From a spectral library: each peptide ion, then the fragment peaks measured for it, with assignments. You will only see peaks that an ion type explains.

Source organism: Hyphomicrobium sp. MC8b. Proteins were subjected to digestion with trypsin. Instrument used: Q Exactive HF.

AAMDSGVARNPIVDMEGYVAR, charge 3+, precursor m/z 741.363
158.093 18 y1-17
175.119 86 y1
183.149 32 int. PI-28
187.072 18 int. EG
211.144 19 int. PI
212.104 21 int. NP
219.080 9 int. MD-28
246.156 10 y2
247.076 29 int. MD
320.161 11 int. GYV
565.312 68 y5
694.351 48 y6
795.905 18 y14(2+)
825.393 95 y7
873.950 28 y16(2+)
917.473 62 y17(2+)
940.424 85 y8
945.461 21 a10
973.441 47 b10
974.975 40 y18(2+)
1039.489 100 y9
1152.580 10 y10
1249.622 28 y11
Estimated probability: 0.99

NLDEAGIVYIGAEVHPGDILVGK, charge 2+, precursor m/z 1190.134
200.139 18 a2
204.134 15 y2
211.107 8 b2-17
228.134 30 b2
245.076 11 int. DE
270.108 9 int. PGD
303.203 16 y3
316.113 13 int. DEA
343.159 13 b3
373.133 9 int. DEAG
383.191 8 int. PGDI
416.288 9 y4
472.204 16 b4
496.276 11 int. PGDIL
529.369 12 y5
543.238 8 b5
582.252 6 b6-18
583.235 22 b6-17
595.347 10 int. PGDILV
600.261 27 b6
685.348 12 a7
696.317 16 b7-17
701.415 6 y7
713.348 22 b7
795.393 9 b8-17
798.470 100 y8
812.421 17 b8
917.518 10 y9-18
935.531 25 y9
975.473 11 b9
1034.601 17 y10
1088.567 19 b10
1145.600 7 b11
1163.628 14 y11
1234.677 12 y12
1291.700 84 y13
1404.780 40 y14
1567.849 61 y15
1581.787 7 b15
1648.882 7 y16-18
1666.912 53 y16
1779.984 7 y17
1837.035 15 y18
Estimated probability: 0.99